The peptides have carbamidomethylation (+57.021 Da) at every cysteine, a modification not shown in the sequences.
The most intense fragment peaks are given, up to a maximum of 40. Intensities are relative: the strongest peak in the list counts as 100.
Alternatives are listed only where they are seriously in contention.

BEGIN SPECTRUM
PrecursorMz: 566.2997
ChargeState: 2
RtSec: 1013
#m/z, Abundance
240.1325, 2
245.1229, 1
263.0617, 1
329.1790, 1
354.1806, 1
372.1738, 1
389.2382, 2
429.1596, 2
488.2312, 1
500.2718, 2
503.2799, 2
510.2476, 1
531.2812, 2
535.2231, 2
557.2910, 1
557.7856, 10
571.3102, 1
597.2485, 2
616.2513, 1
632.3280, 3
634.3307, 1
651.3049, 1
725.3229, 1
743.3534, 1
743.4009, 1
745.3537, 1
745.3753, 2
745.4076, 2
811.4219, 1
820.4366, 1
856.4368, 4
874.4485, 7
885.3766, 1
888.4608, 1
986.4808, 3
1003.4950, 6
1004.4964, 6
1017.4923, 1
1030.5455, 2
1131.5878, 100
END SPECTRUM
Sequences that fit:
1) KEELENLEK - confident, 99%
Formula: C48H82N12O19 | Calculated monoisotopic mass: 1130.5819 Da | Share of listed intensity explained: 81% | Measured neutral mass: 1130.585 Da | Residues whose order the peaks leave open: E8-K9
Annotated peaks:
parent: 1131.5878
parent-NH3²⁺: 557.7856
y7: 874.4485
y8 isotope: 1004.4964
y8: 1003.4950
b7: 856.4368
y5: 632.3280
b4: 500.2718
y4: 503.2799
y3: 389.2382
b2-H2O: 240.1325
y6: 745.4076
parent-H2O²⁺: 557.2910
internal EEL: 372.1738
b6: 743.3534

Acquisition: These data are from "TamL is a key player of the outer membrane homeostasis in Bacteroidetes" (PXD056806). The sample is from Flavobacterium johnsoniae. Sample details: medium: CYE medium. The proteins underwent trypsin digestion. The instrument in this experiment was timsTOF Pro.